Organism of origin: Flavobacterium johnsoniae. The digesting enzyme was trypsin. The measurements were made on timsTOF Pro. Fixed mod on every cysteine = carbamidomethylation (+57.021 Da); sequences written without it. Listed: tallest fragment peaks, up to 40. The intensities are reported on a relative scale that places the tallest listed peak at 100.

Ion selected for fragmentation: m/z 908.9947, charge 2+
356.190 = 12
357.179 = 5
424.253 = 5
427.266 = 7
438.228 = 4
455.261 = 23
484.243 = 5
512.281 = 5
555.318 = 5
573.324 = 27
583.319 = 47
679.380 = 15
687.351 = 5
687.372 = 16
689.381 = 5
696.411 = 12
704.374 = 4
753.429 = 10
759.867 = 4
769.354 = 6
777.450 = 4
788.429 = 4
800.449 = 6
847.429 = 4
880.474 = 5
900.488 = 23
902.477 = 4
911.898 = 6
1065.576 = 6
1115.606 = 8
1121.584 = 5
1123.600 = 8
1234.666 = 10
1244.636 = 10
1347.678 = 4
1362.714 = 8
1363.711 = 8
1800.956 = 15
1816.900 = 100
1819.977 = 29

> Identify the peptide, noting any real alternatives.
IQNVQLGYTLNPEISK (firm)

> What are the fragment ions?
* 356.190 = b3+
* 427.266 = a4+
* 438.228 = b4-NH3+
* 455.261 = b4+
* 555.318 = y5-H2O+
* 573.324 = y5+
* 583.319 = b5+
* 679.380 = b6-NH3+
* 687.372 = y6+
* 696.411 = b6+
* 753.429 = b7+
* 788.429 = y14++
* 800.449 = y7+
* 900.488 = precursor-NH3++
* 1121.584 = y10+
* 1234.666 = y11+
* 1362.714 = y12+
* 1363.711 = y12+ iso1

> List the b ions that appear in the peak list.
b3, b4, b5, b6 and b7.

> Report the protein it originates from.
TonB-linked outer membrane protein, SusC/RagA family (SAMN05444388_105177, A0A1M5NZ50), residues 938 to 953.